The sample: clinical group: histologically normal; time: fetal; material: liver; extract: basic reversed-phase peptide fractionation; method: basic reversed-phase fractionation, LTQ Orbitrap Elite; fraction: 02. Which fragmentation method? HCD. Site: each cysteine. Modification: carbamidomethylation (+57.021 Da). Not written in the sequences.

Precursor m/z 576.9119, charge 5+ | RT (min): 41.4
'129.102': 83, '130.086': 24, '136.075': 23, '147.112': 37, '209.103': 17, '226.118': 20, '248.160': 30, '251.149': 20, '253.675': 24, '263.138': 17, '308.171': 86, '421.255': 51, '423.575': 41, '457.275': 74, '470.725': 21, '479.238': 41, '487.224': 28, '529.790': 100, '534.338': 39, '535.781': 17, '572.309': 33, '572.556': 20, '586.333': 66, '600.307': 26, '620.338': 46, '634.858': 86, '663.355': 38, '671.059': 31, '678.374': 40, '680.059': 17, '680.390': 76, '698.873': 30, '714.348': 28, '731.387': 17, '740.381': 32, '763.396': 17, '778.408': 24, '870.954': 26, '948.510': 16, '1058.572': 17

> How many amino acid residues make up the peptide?
Peptide length = 27 residues.

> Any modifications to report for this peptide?
No, none to report.

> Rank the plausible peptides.
VAHLLQGGNLHGQAESPLGIRPQQMTK (0.99)

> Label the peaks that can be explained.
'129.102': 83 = y1-H2O, '130.086': 24 = y1-NH3, '136.075': 23 = none, '147.112': 37 = y1, '209.103': 17 = int. AH, '226.118': 20 = int. PQ, '248.160': 30 = y2, '251.149': 20 = int. HL, '253.675': 24 = none, '263.138': 17 = none, '308.171': 86 = b3, '421.255': 51 = b4, '423.575': 41 = y11+++, '457.275': 74 = none, '470.725': 21 = none, '479.238': 41 = none, '487.224': 28 = none, '529.790': 100 = y9++, '534.338': 39 = b5, '535.781': 17 = none, '572.309': 33 = none, '572.556': 20 = none, '586.333': 66 = y10++, '600.307': 26 = none, '620.338': 46 = none, '634.858': 86 = y11++, '663.355': 38 = b13++, '671.059': 31 = none, '678.374': 40 = y12++, '680.059': 17 = none, '680.390': 76 = none, '698.873': 30 = b14++, '714.348': 28 = none, '731.387': 17 = none, '740.381': 32 = y21+++, '763.396': 17 = b15++, '778.408': 24 = y14++, '870.954': 26 = y16++, '948.510': 16 = none, '1058.572': 17 = y9
Likely also present: SRENLNKDLLTAAEKYPNVK (4+), giving y4 at 457.28, b4 at 487.22, b5 at 600.31, y5 at 620.34, b6 at 714.35, y8 at 948.51